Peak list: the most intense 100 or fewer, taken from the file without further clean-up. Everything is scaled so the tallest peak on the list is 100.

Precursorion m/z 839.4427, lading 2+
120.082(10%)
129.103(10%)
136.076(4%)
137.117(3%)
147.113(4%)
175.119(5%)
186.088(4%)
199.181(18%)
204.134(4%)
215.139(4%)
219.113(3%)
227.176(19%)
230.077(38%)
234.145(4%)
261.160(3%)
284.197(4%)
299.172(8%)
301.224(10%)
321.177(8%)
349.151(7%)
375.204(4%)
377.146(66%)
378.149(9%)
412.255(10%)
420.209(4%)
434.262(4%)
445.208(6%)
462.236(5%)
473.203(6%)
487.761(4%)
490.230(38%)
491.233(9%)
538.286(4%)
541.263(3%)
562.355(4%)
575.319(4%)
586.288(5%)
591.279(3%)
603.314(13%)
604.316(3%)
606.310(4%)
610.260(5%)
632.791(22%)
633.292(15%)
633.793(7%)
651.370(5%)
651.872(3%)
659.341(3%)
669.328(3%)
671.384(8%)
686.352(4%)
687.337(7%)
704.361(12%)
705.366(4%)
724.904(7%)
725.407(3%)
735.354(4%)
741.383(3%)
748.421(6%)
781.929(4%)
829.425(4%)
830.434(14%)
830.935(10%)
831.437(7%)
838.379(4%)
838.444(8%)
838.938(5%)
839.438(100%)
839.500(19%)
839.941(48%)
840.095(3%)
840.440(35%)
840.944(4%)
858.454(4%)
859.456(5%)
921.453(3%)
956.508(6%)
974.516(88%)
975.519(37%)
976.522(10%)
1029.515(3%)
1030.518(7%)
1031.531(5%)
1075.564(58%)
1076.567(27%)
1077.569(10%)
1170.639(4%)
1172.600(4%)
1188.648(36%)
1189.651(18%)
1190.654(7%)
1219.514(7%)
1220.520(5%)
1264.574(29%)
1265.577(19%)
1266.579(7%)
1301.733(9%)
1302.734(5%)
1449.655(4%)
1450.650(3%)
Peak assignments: 839.438 (parent^2) | 974.516 (y_9) | 377.146 (b_3) | 1075.564 (y_10) | 839.941 (parent^2 isotope) | 230.077 (b_2) | 490.230 (b_4) | 975.519 (y_9 isotope) | 1188.648 (y_11) | 840.440 (parent^2 2nd isotope) | 1076.567 (y_10 isotope) | 227.176 (internal-LL) | 199.181 (internal-LL-28) | 1189.651 (y_11 isotope) | 830.434 (parent-18^2) | 603.314 (b_5) | 704.361 (b_6) | 129.103 (y_1-18) | 976.522 (y_9 2nd isotope) | 120.082 (imm F) | 1077.569 (y_10 2nd isotope) | 830.935 (parent-18^2 isotope) | 378.149 (b_3 isotope) | 1301.733 (y_12) | 491.233 (b_4 isotope) | 321.177 (y_3) | 831.437 (parent-18^2 2nd isotope) | 724.904 (y_13^2) | 687.337 (b_6-17) | 349.151 (a_3) | 1190.654 (y_11 2nd isotope) | 748.421 (y_7) | 956.508 (y_9-18) | 473.203 (b_4-17) | 651.370 (y_12^2) | 1302.734 (y_12 isotope) | 462.236 (a_4) | 859.456 (y_8-18) | 586.288 (b_5-17) | 487.761 (y_9^2) | 686.352 (b_6-18) | 147.113 (y_1) | 705.366 (b_6 isotope) | 434.262 (y_4) | 840.944 (parent^2 3rd isotope) | 234.145 (y_2) | 575.319 (a_5) | 215.139 (internal-LT) | 562.355 (y_5) | 375.204 (internal-NFL) | 538.286 (y_10^2) | 1170.639 (y_11-18) | 781.929 (y_14^2) | 604.316 (b_5 isotope) | 261.160 (internal-FL) | 541.263 (internal-PEGEK) | 725.407 (y_13^2 isotope) | 651.872 (y_12^2 isotope)
Peptide: DNFLLTPEGEKLSSK
Estimated probability: 99%
Modifications: none | Formula: C74H120N18O26 | Monoisotopic mass: 1676.8621 Da | Precursor mass error: +5.2 ppm | Matched intensity: 76% | Bonds covered: 12 of 14 | Protein match: Tyrosine--tRNA ligase (TyrRS, Q9VV60) | Residues: 504-518 | Residues whose order the peaks leave open: P7-E8, G9-E10

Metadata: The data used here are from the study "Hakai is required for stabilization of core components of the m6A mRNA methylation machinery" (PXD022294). Organism(s): Drosophila melanogaster. Sample conditions: strain: S2R+; material: cells; silac mix: Hakai knockdown (heavy) vs lacZ control knockdown (light), forward. Digestion was done with trypsin. Data were collected with HCD fragmentation on Q Exactive Plus.